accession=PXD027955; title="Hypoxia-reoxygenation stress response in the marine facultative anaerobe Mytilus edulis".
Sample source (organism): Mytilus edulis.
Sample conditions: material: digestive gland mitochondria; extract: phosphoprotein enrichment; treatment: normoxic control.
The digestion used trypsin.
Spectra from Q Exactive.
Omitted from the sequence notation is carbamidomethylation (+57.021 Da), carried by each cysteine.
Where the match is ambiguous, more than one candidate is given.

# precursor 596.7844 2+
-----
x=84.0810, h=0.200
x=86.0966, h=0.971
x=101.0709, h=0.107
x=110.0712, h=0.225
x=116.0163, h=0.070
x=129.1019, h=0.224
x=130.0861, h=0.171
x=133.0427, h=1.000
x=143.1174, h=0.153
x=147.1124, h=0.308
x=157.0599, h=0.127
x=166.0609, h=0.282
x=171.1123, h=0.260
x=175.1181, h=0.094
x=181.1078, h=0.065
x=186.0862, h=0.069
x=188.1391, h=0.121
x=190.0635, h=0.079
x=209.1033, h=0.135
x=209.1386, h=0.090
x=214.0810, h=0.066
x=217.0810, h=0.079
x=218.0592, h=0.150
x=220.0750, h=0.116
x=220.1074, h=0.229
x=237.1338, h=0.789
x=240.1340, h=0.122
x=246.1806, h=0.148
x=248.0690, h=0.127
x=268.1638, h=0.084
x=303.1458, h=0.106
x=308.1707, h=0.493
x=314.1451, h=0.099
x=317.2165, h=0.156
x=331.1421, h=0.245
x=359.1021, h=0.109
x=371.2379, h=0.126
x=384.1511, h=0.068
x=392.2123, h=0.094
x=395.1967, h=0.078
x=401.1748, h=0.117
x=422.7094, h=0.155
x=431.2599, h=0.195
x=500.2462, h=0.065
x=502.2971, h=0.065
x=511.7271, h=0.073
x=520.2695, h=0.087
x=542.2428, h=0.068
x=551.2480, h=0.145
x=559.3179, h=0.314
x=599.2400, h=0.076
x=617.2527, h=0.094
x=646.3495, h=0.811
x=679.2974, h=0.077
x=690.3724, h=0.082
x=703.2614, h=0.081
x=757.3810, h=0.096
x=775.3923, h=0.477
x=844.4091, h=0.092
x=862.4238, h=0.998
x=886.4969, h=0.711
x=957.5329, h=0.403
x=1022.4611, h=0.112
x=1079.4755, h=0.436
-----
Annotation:
147.1124 → y1
246.1806 → y2
317.2165 → y3
431.2599 → y4
502.2971 → y5
559.3179 → y6
646.3495 → y7
775.3923 → y8
862.4238 → y9
1022.4611 → y10
511.7271 → y10^2
1079.4755 → y11
171.1123 → b2
331.1421 → b3
129.1019 → y1-H2O
130.0861 → y1-NH3
757.3810 → y8-H2O
844.4091 → y9-H2O
422.7094 → y9-H2O^2
143.1174 → a2
303.1458 → a3
186.0862 → int AN
190.0635 → int GC-CO
217.0810 → int SE
218.0592 → int GC
220.0750 → int CS-CO
248.0690 → int CS
314.1451 → int GANA
84.0810 → imm. K-NH3
86.0966 → imm. L/I
133.0427 → imm. C(cam)
Proposed peptide: LGCSESGANAVK 0.99
PTMs: only the fixed ones
Chemical formula: C47H81N15O19S
Calculated monoisotopic mass: 1191.5554 Da
Precursor error: -1.0 ppm
Share of listed intensity explained: 60%
Order not shown by the fragments: none